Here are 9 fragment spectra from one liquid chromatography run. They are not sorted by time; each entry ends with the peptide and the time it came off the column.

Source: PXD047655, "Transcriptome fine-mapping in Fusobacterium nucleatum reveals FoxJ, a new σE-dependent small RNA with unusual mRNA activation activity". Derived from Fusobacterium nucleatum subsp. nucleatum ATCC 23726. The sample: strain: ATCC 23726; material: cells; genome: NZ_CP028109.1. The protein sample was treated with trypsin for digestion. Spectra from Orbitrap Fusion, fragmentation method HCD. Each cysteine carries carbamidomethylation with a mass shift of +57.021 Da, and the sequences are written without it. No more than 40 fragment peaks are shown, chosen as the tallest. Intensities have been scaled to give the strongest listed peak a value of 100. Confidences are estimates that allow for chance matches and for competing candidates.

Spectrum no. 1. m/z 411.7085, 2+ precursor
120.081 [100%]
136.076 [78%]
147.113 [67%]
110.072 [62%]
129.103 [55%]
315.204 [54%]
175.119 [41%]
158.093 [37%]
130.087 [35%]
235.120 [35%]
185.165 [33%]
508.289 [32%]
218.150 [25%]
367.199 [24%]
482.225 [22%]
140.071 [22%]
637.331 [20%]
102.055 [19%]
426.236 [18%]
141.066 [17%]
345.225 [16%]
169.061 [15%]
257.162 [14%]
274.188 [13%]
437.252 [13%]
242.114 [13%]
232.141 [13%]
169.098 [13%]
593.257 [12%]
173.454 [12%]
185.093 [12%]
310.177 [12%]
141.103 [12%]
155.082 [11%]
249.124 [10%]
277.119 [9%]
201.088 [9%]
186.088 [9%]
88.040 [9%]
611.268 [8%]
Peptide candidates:
- NAEAYVR 99%
Peak identities:
136.076: imm Y
175.119: y1
158.093: a2
508.289: y4
637.331: y5
102.055: imm E
169.061: b2-NH3
257.162: y2-NH3
274.188: y2
437.252: y3
186.088: b2
RT: 34.1 min

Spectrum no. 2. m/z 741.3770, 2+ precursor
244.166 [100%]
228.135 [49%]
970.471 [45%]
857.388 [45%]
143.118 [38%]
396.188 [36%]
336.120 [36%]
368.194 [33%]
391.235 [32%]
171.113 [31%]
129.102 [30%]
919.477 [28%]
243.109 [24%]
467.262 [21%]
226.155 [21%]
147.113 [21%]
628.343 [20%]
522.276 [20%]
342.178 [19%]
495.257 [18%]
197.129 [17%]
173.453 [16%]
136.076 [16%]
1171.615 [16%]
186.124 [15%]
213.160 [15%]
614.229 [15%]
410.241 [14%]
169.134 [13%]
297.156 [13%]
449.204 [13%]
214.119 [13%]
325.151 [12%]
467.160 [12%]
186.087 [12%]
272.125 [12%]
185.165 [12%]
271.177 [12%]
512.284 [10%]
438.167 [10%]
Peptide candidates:
- GLGANVIGYDMFPK 99%
Peak identities:
244.166: y2
228.135: b3
970.471: y8
857.388: y7
143.118: a2
396.188: b5-NH3
336.120: int(GYD)
391.235: y3
171.113: b2
129.102: y1-H2O
243.109: int(GAN)
226.155: y2-H2O
147.113: y1
522.276: y4
342.178: int(GANV)
495.257: b6-NH3
136.076: imm Y
186.124: int(NV-CO)
213.160: int(VI)
449.204: int(IGYD)
214.119: int(NV)
467.160: int(GYDM)
186.087: int(AN)
185.165: int(VI-CO)
512.284: b6
RT: 98.0 min

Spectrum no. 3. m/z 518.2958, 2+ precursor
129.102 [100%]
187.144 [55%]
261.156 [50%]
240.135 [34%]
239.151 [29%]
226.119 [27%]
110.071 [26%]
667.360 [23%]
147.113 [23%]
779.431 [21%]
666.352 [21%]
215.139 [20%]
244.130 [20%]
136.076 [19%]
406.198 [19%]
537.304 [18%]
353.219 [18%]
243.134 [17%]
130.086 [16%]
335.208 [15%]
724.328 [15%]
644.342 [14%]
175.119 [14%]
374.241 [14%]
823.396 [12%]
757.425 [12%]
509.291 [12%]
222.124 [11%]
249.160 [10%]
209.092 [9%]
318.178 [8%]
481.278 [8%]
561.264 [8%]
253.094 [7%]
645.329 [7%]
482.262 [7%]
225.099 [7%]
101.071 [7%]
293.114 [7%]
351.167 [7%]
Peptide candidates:
- QKLEYINK 99%
Peak identities:
129.102: y1-H2O
261.156: y2
240.135: b2-NH3
239.151: b2-H2O
147.113: y1
779.431: y6
666.352: y5
215.139: int(LE-CO)
244.130: y2-NH3
136.076: imm Y
406.198: int(LEY)
537.304: y4
353.219: b3-NH3
243.134: int(LE)
130.086: y1-NH3
644.342: b5-H2O
374.241: y3
757.425: b6-H2O
509.291: parent-H2O²⁺
481.278: b4-H2O
645.329: b5-NH3
482.262: b4-NH3
101.071: a1
293.114: int(EY)
RT: 38.2 min

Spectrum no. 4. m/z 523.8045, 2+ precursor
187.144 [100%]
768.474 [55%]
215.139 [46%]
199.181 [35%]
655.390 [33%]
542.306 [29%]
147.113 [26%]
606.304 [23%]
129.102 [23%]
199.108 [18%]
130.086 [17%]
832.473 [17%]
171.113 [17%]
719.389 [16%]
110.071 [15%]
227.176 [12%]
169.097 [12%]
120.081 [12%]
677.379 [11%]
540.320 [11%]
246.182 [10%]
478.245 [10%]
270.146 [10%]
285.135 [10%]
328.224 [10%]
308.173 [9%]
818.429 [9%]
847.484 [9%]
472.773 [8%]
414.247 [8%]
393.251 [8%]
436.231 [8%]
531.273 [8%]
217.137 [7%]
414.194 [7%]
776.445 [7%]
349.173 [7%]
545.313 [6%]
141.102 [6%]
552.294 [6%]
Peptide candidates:
- TILIQVM[+15.9949]GR 99%
Peak identities:
187.144: a2
768.474: y7-CH4SO
215.139: b2
655.390: y6-CH4SO
542.306: y5-CH4SO
606.304: y5
832.473: y7
719.389: y6
478.245: y4
328.224: b3
414.247: y4-CH4SO
RT: 67.0 min

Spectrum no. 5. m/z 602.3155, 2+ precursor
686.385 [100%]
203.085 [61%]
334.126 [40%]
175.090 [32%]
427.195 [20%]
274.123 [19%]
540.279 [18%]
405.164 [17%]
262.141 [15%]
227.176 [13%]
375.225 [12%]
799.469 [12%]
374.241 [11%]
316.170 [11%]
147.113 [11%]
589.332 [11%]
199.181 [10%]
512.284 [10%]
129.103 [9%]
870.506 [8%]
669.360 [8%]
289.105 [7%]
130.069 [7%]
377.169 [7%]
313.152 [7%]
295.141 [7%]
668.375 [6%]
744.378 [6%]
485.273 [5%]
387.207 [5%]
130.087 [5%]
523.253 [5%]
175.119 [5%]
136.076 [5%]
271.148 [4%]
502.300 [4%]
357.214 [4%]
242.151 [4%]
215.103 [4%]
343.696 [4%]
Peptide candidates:
- MAMAIPSQNLK 99%
Peak identities:
686.385: y6
203.085: b2
334.126: b3
175.090: a2
427.195: int(PSQN)
274.123: int(AMA)
540.279: int(PSQNL)
405.164: b4
799.469: y7
374.241: y3
316.170: int(MAI)
147.113: y1
589.332: y5
129.103: y1-H2O
870.506: y8
669.360: y6-NH3
377.169: a4
313.152: int(PSQ)
295.141: int(PSQ-H2O)
668.375: y6-H2O
485.273: y4-NH3
387.207: int(AMAI)
130.087: y1-NH3
502.300: y4
357.214: y3-NH3
343.696: y6²⁺
RT: 67.1 min

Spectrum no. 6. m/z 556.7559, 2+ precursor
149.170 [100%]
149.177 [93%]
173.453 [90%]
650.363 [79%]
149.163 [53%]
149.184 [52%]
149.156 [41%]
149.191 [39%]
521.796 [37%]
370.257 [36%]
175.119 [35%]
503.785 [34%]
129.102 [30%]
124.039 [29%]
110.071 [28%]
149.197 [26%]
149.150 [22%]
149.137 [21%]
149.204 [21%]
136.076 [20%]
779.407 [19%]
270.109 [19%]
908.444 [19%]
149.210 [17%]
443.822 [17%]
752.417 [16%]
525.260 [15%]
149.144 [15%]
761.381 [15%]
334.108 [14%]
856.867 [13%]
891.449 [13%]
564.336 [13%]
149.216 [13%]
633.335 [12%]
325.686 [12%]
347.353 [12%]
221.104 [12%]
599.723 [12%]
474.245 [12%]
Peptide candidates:
- GM[+15.9949]EEPYSKR 99%
Peak identities:
650.363: y5
175.119: y1
136.076: imm Y
779.407: y6
270.109: b3-CH4SO
908.444: y7
334.108: b3
633.335: y5-NH3
325.686: y5²⁺
RT: 27.7 min

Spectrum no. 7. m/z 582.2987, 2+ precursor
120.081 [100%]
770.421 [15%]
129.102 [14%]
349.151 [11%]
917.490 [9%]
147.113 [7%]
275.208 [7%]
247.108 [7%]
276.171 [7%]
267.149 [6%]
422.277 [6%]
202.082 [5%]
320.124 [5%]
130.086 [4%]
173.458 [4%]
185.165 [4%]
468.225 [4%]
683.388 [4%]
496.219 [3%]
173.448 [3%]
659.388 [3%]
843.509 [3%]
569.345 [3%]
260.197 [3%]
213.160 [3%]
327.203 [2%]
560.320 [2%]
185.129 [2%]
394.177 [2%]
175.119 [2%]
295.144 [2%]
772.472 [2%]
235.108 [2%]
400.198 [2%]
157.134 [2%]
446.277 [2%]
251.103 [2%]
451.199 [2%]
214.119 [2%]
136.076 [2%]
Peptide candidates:
- [+42.0106]-GFFSNFFKK 99%
Peak identities:
120.081: imm F
770.421: y6
129.102: y1-H2O
349.151: int(FSN)
917.490: y7
147.113: y1
275.208: y2
247.108: b2
276.171: int(FK)
267.149: int(FF-CO)
422.277: y3
202.082: int(SN)
130.086: y1-NH3
683.388: y5
496.219: int(FFSN)
569.345: y4
394.177: b3
295.144: int(FF)
235.108: int(FS)
Probably mixed in: DGFALVNWLK (2+, m/z 581.82): y2 260.197, b3 320.124, y3 446.277, y4 560.320, y5 659.388, y6 772.472, y7 843.509
RT: 119.7 min

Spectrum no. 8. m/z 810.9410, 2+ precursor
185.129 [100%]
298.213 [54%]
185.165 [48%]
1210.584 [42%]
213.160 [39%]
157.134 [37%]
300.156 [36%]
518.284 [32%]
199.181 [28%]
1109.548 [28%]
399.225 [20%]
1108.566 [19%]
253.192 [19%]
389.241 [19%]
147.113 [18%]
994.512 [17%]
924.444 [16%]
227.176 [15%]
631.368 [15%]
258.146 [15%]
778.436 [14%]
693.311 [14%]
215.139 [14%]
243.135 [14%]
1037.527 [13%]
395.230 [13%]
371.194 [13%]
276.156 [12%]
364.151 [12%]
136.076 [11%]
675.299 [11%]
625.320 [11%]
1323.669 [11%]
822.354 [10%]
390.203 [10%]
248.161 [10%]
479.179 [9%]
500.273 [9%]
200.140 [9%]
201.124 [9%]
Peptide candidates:
- LALLTDSEFIEIEK 99%
Peak identities:
185.129: b2
298.213: b3
1210.584: y10
157.134: a2
518.284: y4
199.181: int(LL-CO)
1109.548: y9
389.241: y3
147.113: y1
994.512: y8
227.176: int(LL)
631.368: y5
258.146: y2-H2O
778.436: y6
215.139: int(LT)
243.135: int(IE)
276.156: y2
364.151: int(SEF)
1323.669: y11
390.203: int(EFI)
479.179: int(DSEF)
500.273: y4-H2O
Probably mixed in: VLADIALNNATEFTK (2+, m/z 810.44): b2 213.160, y2 248.161, y3 395.230, b4 399.225, y5 625.320, y8 924.444, y9 1037.527, y10 1108.566
RT: 107.1 min

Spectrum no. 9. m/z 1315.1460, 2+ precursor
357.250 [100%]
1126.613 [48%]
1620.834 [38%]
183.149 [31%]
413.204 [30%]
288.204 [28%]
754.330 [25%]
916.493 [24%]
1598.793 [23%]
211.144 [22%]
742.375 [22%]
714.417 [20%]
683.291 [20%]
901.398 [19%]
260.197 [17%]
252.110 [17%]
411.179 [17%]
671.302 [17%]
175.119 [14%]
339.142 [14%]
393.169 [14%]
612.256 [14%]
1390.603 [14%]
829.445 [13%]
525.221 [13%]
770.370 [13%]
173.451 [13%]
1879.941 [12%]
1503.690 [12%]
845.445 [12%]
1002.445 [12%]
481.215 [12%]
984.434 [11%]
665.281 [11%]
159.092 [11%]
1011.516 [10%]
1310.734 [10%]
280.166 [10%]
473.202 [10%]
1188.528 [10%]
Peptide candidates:
- WSHNSAAFTWMALPTVDSNGVPLK 99%
Peak identities:
357.250: y3
1126.613: y11
183.149: int(LP-CO)
413.204: int(PTVD)
754.330: b7
211.144: int(LP)
714.417: y7
683.291: b6
901.398: b8
260.197: y2
252.110: int(HN)
411.179: b3
339.142: int(SHN)
393.169: b3-H2O
612.256: b5
1390.603: b12
829.445: y8
525.221: b4
1503.690: b13
1002.445: b9
984.434: b9-H2O
665.281: b6-H2O
159.092: imm W
1310.734: y13
1188.528: b10
RT: 108.9 min